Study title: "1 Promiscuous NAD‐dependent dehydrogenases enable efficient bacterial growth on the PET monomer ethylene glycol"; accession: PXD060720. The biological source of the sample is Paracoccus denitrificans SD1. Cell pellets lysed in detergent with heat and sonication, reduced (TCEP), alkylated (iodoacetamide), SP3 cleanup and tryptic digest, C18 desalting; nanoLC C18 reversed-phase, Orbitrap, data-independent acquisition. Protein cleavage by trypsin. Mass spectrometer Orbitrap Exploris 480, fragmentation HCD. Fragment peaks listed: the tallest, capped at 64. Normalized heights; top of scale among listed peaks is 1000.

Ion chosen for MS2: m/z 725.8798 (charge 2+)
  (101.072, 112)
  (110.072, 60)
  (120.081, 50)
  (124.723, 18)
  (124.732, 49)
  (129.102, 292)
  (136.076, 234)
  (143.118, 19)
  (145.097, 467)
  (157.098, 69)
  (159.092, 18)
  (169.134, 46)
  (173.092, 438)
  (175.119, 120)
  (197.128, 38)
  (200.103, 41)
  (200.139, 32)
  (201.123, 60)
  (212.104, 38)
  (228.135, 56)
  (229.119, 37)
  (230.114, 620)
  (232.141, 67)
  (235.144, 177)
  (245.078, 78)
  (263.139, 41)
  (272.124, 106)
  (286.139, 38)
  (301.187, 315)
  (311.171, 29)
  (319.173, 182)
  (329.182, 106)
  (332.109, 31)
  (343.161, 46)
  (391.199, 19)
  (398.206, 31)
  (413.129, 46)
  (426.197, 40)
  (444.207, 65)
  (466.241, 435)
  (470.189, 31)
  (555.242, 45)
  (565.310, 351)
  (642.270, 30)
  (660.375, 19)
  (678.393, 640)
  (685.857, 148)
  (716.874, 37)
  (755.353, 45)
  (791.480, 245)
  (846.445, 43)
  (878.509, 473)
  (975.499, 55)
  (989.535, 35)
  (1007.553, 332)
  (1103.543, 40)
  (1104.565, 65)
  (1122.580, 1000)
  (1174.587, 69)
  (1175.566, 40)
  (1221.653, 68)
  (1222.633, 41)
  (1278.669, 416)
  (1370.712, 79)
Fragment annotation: 120.08 = imm F | 129.10 = internal GV-28 | 145.10 = a2 | 157.10 = internal GV | 173.09 = b2 | 175.12 = y1 | 201.12 = internal SI | 212.10 = b3-18 | 228.14 = internal AGV | 230.11 = b3 | 232.14 = y2 | 245.08 = internal DE | 272.12 = internal GVD | 301.19 = a4 | 311.17 = b4-18 | 319.17 = y3 | 329.18 = b4 | 332.11 = internal DES | 343.16 = internal AGVD | 391.20 = internal VFSG | 426.20 = b5-18 | 444.21 = b5 | 466.24 = y4 | 555.24 = b6-18 | 565.31 = y5 | 642.27 = b7-18 | 678.39 = y6 | 716.87 = prec-18^2 | 755.35 = b8-18 | 791.48 = y7 | 878.51 = y8 | 989.54 = y9-18 | 1007.55 = y9 | 1104.57 = y10-18 | 1122.58 = y10 | 1221.65 = y11 | 1278.67 = y12
Best hit: TAGVDESILVFSGR - confident
Elemental formula: C63H103N17O22 | Calculated mass: 1449.7464 Da | Precursor error: -0.9 ppm | Matched intensity: 82% | Bond coverage: 12 of 13 | Protein's organism: Paracoccus denitrificans | Precursor neutral mass: 1449.745 Da | Residues whose order the peaks leave open: T1-A2